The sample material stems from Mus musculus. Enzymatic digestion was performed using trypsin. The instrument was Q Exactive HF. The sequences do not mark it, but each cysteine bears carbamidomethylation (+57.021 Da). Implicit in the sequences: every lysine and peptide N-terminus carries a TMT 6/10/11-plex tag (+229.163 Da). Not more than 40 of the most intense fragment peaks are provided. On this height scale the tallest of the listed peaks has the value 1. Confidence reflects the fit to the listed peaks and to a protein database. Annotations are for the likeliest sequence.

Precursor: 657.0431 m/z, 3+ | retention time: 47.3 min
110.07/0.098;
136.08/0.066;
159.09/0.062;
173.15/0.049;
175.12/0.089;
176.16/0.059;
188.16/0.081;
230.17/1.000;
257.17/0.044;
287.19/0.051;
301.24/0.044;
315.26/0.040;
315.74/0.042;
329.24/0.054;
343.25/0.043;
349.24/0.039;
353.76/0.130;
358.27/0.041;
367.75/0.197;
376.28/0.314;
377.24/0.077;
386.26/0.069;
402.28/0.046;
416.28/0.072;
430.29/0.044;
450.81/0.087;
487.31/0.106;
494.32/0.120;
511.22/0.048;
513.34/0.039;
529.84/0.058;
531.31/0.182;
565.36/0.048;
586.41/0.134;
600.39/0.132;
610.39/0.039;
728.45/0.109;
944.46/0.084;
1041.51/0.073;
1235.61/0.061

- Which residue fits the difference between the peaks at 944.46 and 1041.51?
  They sit 97.05 apart, and that matches proline (P) (residue mass 97.05).

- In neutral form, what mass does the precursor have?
  That works out to 1968.107 Da: (m/z − 1.00728) × 3.

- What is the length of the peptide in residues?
  Its length is 13 residues.

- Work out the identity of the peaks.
  175.12 is y1+, 531.31 is y4+, 944.46 is y8+, 1041.51 is y9+, 1235.61 is y11+, 377.24 is b1+, 367.75 is b2++, 416.28 is b3++, 513.34 is b5++, 349.24 is a1+, 511.22 is int(PPNSD), 159.09 is immonium W, 230.17 is tag ion

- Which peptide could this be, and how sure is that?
    FKPPPPNSDIGWR (prob. 99%)

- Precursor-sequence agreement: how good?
  The deviation from the calculated m/z of 657.0402 is +4.4 ppm.